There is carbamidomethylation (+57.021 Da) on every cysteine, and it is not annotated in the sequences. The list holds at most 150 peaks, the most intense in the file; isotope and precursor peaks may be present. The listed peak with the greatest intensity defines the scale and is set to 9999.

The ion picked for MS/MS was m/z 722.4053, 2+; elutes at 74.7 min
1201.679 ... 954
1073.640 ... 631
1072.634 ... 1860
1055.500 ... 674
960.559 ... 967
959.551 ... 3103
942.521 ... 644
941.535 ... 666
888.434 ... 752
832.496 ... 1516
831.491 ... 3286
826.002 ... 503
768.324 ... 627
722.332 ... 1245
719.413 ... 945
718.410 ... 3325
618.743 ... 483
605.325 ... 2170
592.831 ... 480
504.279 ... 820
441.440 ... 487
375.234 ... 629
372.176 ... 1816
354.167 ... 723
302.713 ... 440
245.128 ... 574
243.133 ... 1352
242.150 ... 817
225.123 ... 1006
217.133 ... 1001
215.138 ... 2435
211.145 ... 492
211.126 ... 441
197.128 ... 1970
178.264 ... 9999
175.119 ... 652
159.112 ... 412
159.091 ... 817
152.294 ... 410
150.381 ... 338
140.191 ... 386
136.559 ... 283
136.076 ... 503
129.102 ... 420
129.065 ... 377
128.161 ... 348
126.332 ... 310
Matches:
1) ELELQILTESIR: very strong, 99%
Mods: none
Formula: C63H110N16O22
Calculated mass: 1442.7981 Da
Precursor error: -1.4 ppm
Intensity explained: 56%
Cleavages seen: 9 of 11
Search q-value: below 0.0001
Order taken from the database: E1-L2, S10-I11
Ions assigned: 175.119 is y1, 215.138 is a2, 225.123 is b2-H2O, 242.150 is internal-LQ, 243.133 is b2, 354.167 is b3-H2O, 372.176 is b3, 375.234 is y3, 504.279 is y4, 592.831 is y10-NH3 2+, 605.325 is y5, 718.410 is y6, 719.413 is y6 iso1, 831.491 is y7, 832.496 is y7 iso1, 941.535 is y8-H2O, 942.521 is y8-NH3, 959.551 is y8, 960.559 is y8 iso1, 1072.634 is y9, 1073.640 is y9 iso1, 1201.679 is y10

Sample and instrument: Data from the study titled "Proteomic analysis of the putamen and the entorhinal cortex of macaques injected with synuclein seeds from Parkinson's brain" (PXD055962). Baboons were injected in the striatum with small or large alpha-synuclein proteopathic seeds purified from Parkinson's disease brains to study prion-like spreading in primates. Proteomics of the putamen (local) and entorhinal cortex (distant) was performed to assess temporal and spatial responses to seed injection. Sample details: organism: Papio (baboon). Enzymatic digestion was performed using trypsin. Which instrument and fragmentation? Orbitrap Fusion Lumos and HCD.